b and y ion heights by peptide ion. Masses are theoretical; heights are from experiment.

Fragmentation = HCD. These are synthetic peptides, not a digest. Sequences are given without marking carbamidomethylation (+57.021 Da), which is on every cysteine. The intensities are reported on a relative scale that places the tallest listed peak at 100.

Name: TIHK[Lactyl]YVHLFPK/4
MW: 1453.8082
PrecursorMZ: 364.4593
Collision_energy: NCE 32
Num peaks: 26
147.113 59 y1
176.603 7 b3++
196.121 3 y3++
215.139 4 b2
244.166 61 y2
252.663 7 y4++
321.192 12 y5++
368.546 3 y8+++
370.726 3 y6++
391.234 18 y3
407.727 3 b6++
414.233 100 y9+++
451.927 72 y10+++
452.258 39 y7++
476.256 33 b7++
504.318 8 y4
532.798 6 b8++
552.314 19 b4
552.316 19 y8++
620.846 22 y9++
641.377 9 y5
715.377 2 b5
740.445 1 y6
814.446 3 b6
903.509 4 y7
951.505 3 b7

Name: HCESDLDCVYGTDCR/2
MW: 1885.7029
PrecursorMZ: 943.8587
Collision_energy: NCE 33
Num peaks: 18
175.119 26 y1
298.097 56 b2
335.150 100 y2
514.171 10 b4
608.246 22 y5
629.198 22 b5
687.277 12 y11++
771.309 33 y6
857.309 20 b7
1030.408 40 y8
1116.408 12 b9
1145.435 23 y9
1258.519 30 y10
1279.472 14 b10
1373.546 13 y11
1460.578 26 y12
1589.621 38 y13
1749.651 27 y14

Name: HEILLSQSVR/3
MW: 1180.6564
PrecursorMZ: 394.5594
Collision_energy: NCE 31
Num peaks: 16
134.058 1 b2++
175.119 69 y1
247.142 4 b4++
267.109 77 b2
274.187 10 y2
288.659 5 y5++
303.684 1 b5++
361.219 74 y3
380.193 75 b3
489.278 48 y4
493.277 100 b4
576.310 79 y5
606.361 24 b5
689.394 13 y6
693.393 2 b6
821.452 1 b7

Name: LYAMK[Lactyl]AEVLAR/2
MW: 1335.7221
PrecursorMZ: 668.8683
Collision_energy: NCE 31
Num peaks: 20
175.119 76 y1
246.156 18 y2
277.155 88 b2
294.179 1 y5++
348.192 55 b3
359.240 9 y3
429.756 12 y7++
440.218 3 b7++
458.309 9 y4
495.276 12 y8++
530.795 3 y9++
587.351 29 y5
658.388 100 y6
679.348 3 b5
858.504 56 y7
879.428 1 b7
989.545 60 y8
1060.582 69 y9
1091.581 4 b9
1223.645 13 y10

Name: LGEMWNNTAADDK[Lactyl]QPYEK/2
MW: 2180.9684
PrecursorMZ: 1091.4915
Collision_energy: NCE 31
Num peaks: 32
147.113 7 y1
171.113 9 b2
276.155 10 y2
300.155 31 b3
431.196 13 b4
439.219 5 y3
536.271 100 y4
617.275 9 b5
664.330 5 y5
726.336 1 y12++
731.318 3 b6
845.361 3 b7
864.446 11 y6
876.397 1 y14++
941.917 1 y15++
946.409 2 b8
979.473 11 y7
1017.446 3 b9
1018.439 1 b17++
1088.483 1 b10
1094.500 14 y8
1165.537 20 y9
1203.510 1 b11
1236.574 26 y10
1318.537 2 b12
1337.622 15 y11
1451.665 12 y12
1518.653 1 b13
1565.708 14 y13
1646.712 1 b14
1751.787 4 y14
1882.828 1 y15

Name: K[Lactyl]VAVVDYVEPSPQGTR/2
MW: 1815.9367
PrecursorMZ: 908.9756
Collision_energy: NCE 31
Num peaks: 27
175.119 11 y1
276.167 2 y2
300.192 58 b2
333.188 4 y3
371.229 100 b3
436.217 1 y8++
461.247 1 y4
470.297 38 b4
558.299 9 y5
569.366 5 b5
645.331 2 y6
674.331 1 y12++
684.393 4 b6
742.384 77 y7
847.456 4 b7
871.427 37 y8
946.524 1 b8
970.495 27 y9
1075.567 1 b9
1133.559 31 y10
1248.585 46 y11
1259.652 1 b11
1347.654 43 y12
1446.722 9 y13
1484.763 1 b13
1517.759 23 y14
1616.828 1 y15

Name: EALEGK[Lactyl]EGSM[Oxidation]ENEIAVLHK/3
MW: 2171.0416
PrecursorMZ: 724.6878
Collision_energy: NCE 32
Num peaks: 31
147.113 100 y1
201.087 79 b2
284.172 59 y2
314.171 21 b3
340.726 3 y6++
397.256 48 y3
415.201 12 b7++
443.214 19 b4
462.269 1 y8++
496.324 8 y4
500.235 10 b5
526.790 2 y9++
567.361 50 y5
643.824 6 y11++
672.335 32 y12++
680.445 19 y6
700.351 6 b6
736.856 17 y13++
809.488 5 y7
836.914 17 y14++
865.425 39 y15++
886.415 19 b8
888.404 1 b16++
923.531 13 y8
929.946 3 y16++
944.946 2 b17++
1052.573 13 y9
1120.483 3 b10
1343.662 6 y12
1363.568 1 b12
1472.705 2 y13

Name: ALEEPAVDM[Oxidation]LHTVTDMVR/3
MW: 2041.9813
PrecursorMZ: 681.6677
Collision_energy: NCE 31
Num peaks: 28
175.119 58 y1
185.128 77 b2
274.187 1 y2
314.171 16 b3
405.228 27 y3
411.213 12 y7++
479.742 4 y8++
520.255 3 y4
536.284 7 y9++
540.266 4 b5
609.802 17 y10++
621.302 14 y5
667.316 8 y11++
710.372 1 b7
711.850 1 b13++
716.850 12 y12++
720.371 21 y6
762.374 2 b14++
800.895 100 y14++
821.419 30 y7
825.399 8 b8
929.937 16 y16++
934.942 3 b17++
958.477 21 y8
972.434 2 b9
1071.562 8 y9
1333.624 4 y11
1503.729 1 y13